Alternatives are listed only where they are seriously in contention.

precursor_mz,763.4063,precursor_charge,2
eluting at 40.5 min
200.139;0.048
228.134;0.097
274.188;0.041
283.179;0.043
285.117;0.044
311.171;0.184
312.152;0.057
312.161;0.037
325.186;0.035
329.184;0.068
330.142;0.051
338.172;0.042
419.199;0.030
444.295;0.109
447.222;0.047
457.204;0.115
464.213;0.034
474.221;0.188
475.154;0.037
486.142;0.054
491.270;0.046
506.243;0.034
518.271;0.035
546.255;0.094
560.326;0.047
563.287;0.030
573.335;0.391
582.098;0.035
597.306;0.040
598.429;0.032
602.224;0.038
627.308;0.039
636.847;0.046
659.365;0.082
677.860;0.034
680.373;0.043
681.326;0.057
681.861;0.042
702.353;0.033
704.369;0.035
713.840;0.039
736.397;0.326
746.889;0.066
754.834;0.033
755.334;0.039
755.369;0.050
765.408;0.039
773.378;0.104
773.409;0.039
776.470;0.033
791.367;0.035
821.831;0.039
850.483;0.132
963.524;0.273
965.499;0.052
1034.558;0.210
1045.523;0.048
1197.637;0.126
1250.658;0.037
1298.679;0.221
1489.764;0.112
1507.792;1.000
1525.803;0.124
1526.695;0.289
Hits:
- QVTYANLYEGLVR: 0.99
Mods: none | Monoisotopic mass: 1524.7936 Da | Mass error: +2.9 ppm | Intensity explained: 41% | Bond coverage: 8 of 12 | Protein match: ABC transporter, periplasmic substrate-binding protein (BruAb2_0952, Q576V0) | Neutral mass: 1524.798 Da
Identified fragments:
y2 274.19
y4 444.30
y5 573.34
y6 736.40
y8 963.52
y9 1034.56
y10 1197.64
y11 1298.68
b2 228.13
b3 329.18
b5 563.29
b3-H2O 311.17
b3-NH3 312.15
b5-NH3 546.26
b7-NH3 773.38
a2 200.14
prec 1525.80

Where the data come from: Material from Brucella abortus was analysed. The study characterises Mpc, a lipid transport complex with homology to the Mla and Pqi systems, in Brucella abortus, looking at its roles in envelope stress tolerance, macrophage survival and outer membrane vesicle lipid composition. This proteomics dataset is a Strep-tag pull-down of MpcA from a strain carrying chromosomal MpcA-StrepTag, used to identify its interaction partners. Conditions of this sample: material: cell lysate; extract: Strep-tag affinity pull-down of MpcA (MagStrep XT beads). Peptides were produced with trypsin as the protease. The spectra were recorded on timsTOF Pro.